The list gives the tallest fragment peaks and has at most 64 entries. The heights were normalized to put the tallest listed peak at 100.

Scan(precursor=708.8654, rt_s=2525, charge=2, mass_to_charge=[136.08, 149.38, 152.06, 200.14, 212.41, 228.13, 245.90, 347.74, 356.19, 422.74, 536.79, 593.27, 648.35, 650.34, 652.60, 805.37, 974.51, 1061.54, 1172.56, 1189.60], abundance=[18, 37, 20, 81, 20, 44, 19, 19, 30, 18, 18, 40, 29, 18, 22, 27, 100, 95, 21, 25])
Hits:
1. NLQSPTQFQTPR, probability 90%
Mods: none
Formula: C61H97N19O20
Calculated mass: 1415.7157 Da
Mass error: +0.4 ppm
Explained intensity: 61%
Backbone bonds with an ion: 4 of 11
Taxon: Homo sapiens
Measured neutral mass: 1415.716 Da
Stretches of unproven order: N1-L2, P5-Q7, F8-R12
Marked peaks:
- 200.14: a2
- 228.13: b2
- 356.19: b3
- 648.35: y5
- 974.51: y8
- 1061.54: y9
- 1172.56: y10-NH3
- 1189.60: y10

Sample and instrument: Sampled organism(s): Homo sapiens. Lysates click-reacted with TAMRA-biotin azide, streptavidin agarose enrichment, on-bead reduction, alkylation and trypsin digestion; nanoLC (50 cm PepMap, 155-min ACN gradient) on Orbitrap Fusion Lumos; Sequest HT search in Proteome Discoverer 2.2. The sample: strain: OSU-CLL; material: cells; treatment: alkyne-tagged analog 19; time: 2 h; extract: click-chemistry biotin azide streptavidin pull-down, tryptic digest. The enzyme used for digestion was trypsin. Fragmentation by HCD; spectra measured on Orbitrap Fusion Lumos.